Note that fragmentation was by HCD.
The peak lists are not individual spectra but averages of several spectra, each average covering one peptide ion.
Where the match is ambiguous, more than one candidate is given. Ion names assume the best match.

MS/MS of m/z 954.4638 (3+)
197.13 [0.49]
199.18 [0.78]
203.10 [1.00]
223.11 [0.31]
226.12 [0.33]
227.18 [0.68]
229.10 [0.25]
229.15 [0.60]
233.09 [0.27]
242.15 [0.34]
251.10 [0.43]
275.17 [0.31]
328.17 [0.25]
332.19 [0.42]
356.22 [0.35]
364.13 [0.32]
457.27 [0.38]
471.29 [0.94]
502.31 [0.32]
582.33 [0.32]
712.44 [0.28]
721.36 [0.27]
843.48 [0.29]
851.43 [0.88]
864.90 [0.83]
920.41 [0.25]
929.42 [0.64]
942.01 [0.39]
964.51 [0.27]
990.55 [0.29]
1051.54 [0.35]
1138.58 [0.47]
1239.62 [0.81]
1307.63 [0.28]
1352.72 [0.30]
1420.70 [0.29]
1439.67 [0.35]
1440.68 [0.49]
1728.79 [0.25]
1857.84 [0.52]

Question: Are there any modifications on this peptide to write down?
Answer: Yes - glutathionylation on C11.

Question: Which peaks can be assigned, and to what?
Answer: 199.18 = a2, 227.18 = b2, 242.15 = int. ALG, 332.19 = y3, 356.22 = b3, 502.31 = y5, 721.36 = b6, 851.43 = y8, 920.41 = y15-H2O^2, 929.42 = y15^2, 964.51 = y9, 1051.54 = y10, 1138.58 = y11, 1239.62 = y12, 1352.72 = y13, 1857.84 = y15

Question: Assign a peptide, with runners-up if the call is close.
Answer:
1. ILEYMALGLPC[Glutathione]ITSSIGYEGINAK (confidence 0.99)